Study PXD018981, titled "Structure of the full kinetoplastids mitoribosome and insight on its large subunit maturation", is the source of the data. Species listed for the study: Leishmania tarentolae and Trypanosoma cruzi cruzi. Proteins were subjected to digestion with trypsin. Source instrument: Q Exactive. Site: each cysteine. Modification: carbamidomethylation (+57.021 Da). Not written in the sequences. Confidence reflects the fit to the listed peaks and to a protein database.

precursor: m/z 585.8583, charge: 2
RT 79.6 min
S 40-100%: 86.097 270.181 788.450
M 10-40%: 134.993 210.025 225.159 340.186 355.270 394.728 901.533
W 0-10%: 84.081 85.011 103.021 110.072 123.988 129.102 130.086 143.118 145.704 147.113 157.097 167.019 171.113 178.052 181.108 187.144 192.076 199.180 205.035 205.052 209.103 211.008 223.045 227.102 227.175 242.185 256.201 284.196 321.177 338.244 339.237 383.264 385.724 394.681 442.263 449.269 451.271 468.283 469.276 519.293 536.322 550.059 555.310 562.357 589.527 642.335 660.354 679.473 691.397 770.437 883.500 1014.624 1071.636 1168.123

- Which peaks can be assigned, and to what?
  147.113: y1; 321.177: y3; 449.269: y4; 562.357: y5; 691.397: y6; 788.450: y7; 394.728: y7²⁺; 901.533: y8; 451.271: y8²⁺; 1014.624: y9; 1071.636: y10; 536.322: y10²⁺; 157.097: b2; 270.181: b3; 383.264: b4; 130.086: y1-NH3; 770.437: y7-H2O; 385.724: y7-H2O²⁺; 442.263: y8-H2O²⁺; 129.102: a2; 242.185: a3; 355.270: a4; 143.118: int(GL-CO); 171.113: int(GL); 199.180: int(LL-CO); 227.102: int(PE); 227.175: int(LL); 284.196: int(GLL); 340.186: int(LPE); 468.283: int(PELK); 555.310: int(PELKS); 84.081: imm(K-NH3); 86.097: imm(L/I)

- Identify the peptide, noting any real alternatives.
  VGLLPELKSSK
Estimated confidence: 99%

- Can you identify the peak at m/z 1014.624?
  The peak at m/z 1014.624 is the ion y9, which here means the last 9 residues (LLPELKSSK), charge 1+.